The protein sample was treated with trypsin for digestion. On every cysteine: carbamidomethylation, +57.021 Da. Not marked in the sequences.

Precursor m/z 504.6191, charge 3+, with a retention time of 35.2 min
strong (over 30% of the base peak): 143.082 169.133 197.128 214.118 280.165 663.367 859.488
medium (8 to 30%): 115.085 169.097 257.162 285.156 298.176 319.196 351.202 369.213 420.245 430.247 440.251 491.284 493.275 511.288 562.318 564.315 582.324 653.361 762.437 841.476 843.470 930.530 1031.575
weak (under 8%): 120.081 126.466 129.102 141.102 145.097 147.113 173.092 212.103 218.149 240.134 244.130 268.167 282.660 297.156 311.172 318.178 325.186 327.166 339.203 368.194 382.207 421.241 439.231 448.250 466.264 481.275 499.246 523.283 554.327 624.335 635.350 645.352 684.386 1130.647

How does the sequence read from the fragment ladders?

The precursor ion (m/z 504.6191, charge 3+) has a neutral mass of 1510.835 Da.

y series, reading in from the C-terminus, initial value water plus a proton (19.018):
y1 147.113: +128.095 = K
y2 218.149: +71.036 = A
y3 319.196: +101.047 = T
y4 420.245: +101.049 = T
y5 491.284: +71.039 = A
y6 562.318: +71.034 = A
y7 663.367: +101.049 = T
y8 762.437: +99.070 = V
y9 859.488: +97.051 = P
y10 930.530: +71.042 = A
y11 1031.575: +101.045 = T
y12 1130.647: +99.072 = V
Gap from the last y ion to MH+: 381.20 = residues left unassigned

The b-ion series, read from the N-terminus, with a start of 1.007 (one proton):
b2 143.082: +142.075 = maybe A + A
b3 214.118: +71.036 = A
b4 285.156: +71.038 = A
b5 382.207: +97.051 = P
b6 481.275: +99.068 = V
b7 582.324: +101.049 = T
b8 653.361: +71.037 = A

That gives [gap 142.075]AAPVTAPVTAATTAK; these steps do not settle the rest.

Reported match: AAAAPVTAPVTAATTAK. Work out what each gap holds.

142.075: AA, 142.074 by calculation
Peptide mass: 1510.836 Da (calculated).

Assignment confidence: 99%
Labelled peaks: 663.367 -> y7, 859.488 -> y9, 169.133 -> internal-PV-CO, 214.118 -> b3, 143.082 -> b2, 197.128 -> internal-PV, 280.165 -> internal-PVT-H2O, 562.318 -> y6, 762.437 -> y8, 115.085 -> a2, 298.176 -> internal-PVT, 1031.575 -> y11, 369.213 -> internal-APVT, 491.284 -> y5, 285.156 -> b4, 420.245 -> y4, 169.097 -> internal-AP, 430.247 -> y9^2+, 564.315 -> b7-H2O, 930.530 -> y10, 653.361 -> b8, 582.324 -> b7, 440.251 -> internal-PVTAA, 319.196 -> y3, 841.476 -> y9-H2O, 257.162 -> a4, 240.134 -> internal-AAP, 129.102 -> y1-H2O, 645.352 -> y7-H2O, 218.149 -> y2, 421.241 -> y9-H2O^2+, 635.350 -> b8-H2O, 173.092 -> internal-TA, 145.097 -> internal-TA-CO, 382.207 -> b5, 147.113 -> y1, 268.167 -> internal-APV, 339.203 -> internal-AAPV, 481.275 -> b6, 141.102 -> internal-AP-CO, 244.130 -> internal-TAA, 466.264 -> internal-PVTAP, 311.172 -> internal-AAAP, 554.327 -> a7, 1130.647 -> y12